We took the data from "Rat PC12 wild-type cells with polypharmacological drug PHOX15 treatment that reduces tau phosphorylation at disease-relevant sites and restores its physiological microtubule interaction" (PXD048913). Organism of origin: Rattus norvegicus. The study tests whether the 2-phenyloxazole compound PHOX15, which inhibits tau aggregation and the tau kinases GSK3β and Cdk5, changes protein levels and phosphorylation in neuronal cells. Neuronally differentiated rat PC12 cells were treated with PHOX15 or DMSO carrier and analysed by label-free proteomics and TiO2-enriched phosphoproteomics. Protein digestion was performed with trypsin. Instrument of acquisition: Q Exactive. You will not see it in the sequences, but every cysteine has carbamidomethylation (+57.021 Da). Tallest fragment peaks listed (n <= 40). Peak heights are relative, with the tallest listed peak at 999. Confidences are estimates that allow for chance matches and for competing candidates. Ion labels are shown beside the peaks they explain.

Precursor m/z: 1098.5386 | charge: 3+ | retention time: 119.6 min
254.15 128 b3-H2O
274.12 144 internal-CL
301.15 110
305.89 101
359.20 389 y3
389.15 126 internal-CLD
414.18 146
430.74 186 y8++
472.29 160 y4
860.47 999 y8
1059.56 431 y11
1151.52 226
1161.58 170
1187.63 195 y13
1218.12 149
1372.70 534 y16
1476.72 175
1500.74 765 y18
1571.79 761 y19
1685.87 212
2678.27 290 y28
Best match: IASACLDELSCEFLLAGAGGAGAGAAPGPHLPSR [0.90]
Modified residues: only the fixed ones
Theoretical neutral mass: 3292.5969 Da
Precursor mass error: -0.9 ppm
Matched intensity: 80%
Cleavages seen: 9 of 33
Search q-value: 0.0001
Protein match: E2 ubiquitin-conjugating enzyme (Ube2q1, F7FI50)
Organism: Rattus norvegicus